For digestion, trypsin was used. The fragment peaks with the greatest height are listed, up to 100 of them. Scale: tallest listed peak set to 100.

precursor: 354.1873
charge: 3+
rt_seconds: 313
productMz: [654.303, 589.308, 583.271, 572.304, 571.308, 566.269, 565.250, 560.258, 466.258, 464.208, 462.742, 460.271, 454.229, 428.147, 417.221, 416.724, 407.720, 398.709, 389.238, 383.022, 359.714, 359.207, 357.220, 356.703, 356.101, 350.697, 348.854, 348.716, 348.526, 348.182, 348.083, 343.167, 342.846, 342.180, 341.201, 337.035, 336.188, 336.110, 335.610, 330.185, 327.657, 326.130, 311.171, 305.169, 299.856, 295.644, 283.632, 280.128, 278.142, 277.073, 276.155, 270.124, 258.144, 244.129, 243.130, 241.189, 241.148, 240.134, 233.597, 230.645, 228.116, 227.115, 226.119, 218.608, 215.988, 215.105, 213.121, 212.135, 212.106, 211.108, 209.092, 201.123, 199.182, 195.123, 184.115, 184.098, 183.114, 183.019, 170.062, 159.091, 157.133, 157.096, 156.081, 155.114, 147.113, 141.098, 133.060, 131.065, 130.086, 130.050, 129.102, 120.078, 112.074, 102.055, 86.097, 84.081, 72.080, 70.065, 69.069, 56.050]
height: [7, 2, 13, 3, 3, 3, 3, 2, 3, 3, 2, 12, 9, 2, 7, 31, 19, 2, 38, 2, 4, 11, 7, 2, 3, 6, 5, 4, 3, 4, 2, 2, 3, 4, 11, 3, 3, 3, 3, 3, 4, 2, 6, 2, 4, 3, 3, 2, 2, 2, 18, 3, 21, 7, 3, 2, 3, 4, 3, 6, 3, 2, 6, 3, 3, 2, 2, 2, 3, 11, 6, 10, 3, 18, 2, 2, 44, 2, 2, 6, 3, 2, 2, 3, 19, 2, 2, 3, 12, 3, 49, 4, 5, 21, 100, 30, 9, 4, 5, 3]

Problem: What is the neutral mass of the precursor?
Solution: 1059.540 Da, the result of (m/z minus 1.00728) times 3.

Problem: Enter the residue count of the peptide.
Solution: 9 residues in total.

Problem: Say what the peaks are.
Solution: y1+ = 147.113; y2+ = 276.155; y3+ = 389.238; y3++ = 195.123; y4+ = 460.271; y4++ = 230.645; y5+ = 589.308; y6++ = 359.207; y7++ = 416.724; y8++ = 466.258; y1-H2O+ = 129.102; y1-NH3+ = 130.086; y2-H2O+ = 258.144; y5-H2O+ = 571.308; y6-NH3++ = 350.697; y7-H2O++ = 407.720; b2-H2O+ = 211.108; b3-H2O+ = 326.130; b4-H2O+ = 454.229; b5-H2O+ = 583.271; b6-H2O+ = 654.303; b6-H2O++ = 327.657; a1+ = 102.055; a2+ = 201.123; p-H2O+++ = 348.182; int. DK = 244.129; immonium V = 72.080; immonium K-NH3 = 84.081; immonium L/I = 86.097

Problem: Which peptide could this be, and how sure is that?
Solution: EVDKEALEK [highly likely]

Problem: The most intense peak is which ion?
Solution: The signal at m/z 86.097 corresponds to immonium L/I, namely the immonium ion of leucine or isoleucine.

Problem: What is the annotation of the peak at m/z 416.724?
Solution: At m/z 416.724: y7++, corresponding to the last 7 residues (DKEALEK), charge 2+.